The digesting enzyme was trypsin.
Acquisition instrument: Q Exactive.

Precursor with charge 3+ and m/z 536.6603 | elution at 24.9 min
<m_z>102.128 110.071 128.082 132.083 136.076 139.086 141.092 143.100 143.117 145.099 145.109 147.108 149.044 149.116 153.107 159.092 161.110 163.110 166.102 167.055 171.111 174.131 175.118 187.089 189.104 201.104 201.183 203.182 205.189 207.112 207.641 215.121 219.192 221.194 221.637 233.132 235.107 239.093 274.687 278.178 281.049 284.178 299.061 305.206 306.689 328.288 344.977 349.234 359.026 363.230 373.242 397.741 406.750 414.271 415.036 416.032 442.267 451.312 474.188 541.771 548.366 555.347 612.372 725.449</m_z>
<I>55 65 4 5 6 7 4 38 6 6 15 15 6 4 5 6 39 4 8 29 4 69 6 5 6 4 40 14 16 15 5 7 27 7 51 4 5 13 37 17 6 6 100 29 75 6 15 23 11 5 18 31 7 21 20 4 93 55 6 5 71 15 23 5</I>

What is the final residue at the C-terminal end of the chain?
Lysine, symbol K.

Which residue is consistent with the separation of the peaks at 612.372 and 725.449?
Here the gap is 113.077, a match for leucine or isoleucine (L/I) with its residue mass of 113.084.

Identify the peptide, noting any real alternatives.
(itraq8)-HIGISFTPK(itraq8) [high]

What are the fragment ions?
110.071 (immonium H), 143.117 (internal-IG-CO), 171.111 (internal-IG), 207.112 (internal-SF-CO), 221.637 (b1(2+)), 235.107 (internal-SF), 274.687 (y2(2+)), 278.178 (b2(2+)), 306.689 (b3(2+)), 363.230 (b4(2+)), 397.741 (b5-H2O(2+)), 406.750 (b5(2+)), 414.271 (a1), 442.267 (b1), 451.312 (y1), 548.366 (y2), 555.347 (b2), 612.372 (b3), 725.449 (b4)

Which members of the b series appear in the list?
b1, b2, b3, b4 and b5.

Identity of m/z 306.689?
Assignment for m/z 306.689: b3(2+), i.e. the first 3 residues (HIG), charge 2+.